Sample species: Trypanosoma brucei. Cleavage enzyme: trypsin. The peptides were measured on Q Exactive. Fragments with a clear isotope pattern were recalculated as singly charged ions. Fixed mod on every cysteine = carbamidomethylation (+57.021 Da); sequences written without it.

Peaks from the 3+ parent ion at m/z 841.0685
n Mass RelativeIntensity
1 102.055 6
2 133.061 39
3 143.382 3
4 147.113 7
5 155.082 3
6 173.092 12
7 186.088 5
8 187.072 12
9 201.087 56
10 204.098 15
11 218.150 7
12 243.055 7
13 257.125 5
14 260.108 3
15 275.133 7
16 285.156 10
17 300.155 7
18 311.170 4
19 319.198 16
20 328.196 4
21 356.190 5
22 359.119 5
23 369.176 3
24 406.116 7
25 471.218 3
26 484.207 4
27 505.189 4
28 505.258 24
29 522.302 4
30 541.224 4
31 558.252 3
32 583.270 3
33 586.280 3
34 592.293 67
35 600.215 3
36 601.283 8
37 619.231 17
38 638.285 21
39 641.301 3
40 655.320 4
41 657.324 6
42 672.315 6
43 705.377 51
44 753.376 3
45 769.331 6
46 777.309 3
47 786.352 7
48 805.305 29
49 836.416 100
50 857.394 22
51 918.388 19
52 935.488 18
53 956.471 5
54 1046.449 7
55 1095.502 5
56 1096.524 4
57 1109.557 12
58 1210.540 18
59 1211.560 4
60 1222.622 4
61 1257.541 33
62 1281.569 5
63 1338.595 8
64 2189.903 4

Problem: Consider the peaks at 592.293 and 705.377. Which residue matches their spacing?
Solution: The spacing of 113.084 matches leucine or isoleucine (L/I), whose residue mass is 113.084.

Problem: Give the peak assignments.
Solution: 147.113 = y1 +K, 218.150 = y2 +A, 319.198 = y3 +T, 505.258 = y5 +GE, 592.293 = y6 +S, 705.377 = y7 +L, 836.416 = y8 +M, 935.488 = y9 +V, 1095.502 = y10 +C, 1210.540 = y11 +D, 1281.569 = y12 +A, 641.301 = y12^2+, 1338.595 = y13 +G, 201.087 = b2 +AE, 300.155 = b3 +V, 601.283 = b6 +SDV, 672.315 = b7 +A, 786.352 = b8 +N, 857.394 = b9 +A, 956.471 = b10 +V, 369.176 = b4-H2O, 484.207 = b5-H2O, 583.270 = b6-H2O, 769.331 = b8-NH3, 1222.622 = b13-H2O, 173.092 = a2, 186.088 = internal AN, 187.072 = internal AD, 257.125 = internal ANA, 260.108 = internal CV, 285.156 = internal VAN, 356.190 = internal VANA, 102.055 = E immonium

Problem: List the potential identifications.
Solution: AEVSDVANAVLNGADCVMLSGETAK
Match probability: 0.99
Lower-ranked matches: none

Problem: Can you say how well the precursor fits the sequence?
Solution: The m/z should be 841.0685 in theory, so the error is 0.0 ppm.

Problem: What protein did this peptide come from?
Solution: Pyruvate kinase 1 (PYK1, P30615), residues 312 to 336; the same sequence is also encoded elsewhere (other genes: 1).

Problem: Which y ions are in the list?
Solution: y1, y2, y3, y5, y6, y7, y8, y9, y10, y11, y12 and y13.

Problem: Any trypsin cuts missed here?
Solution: Zero.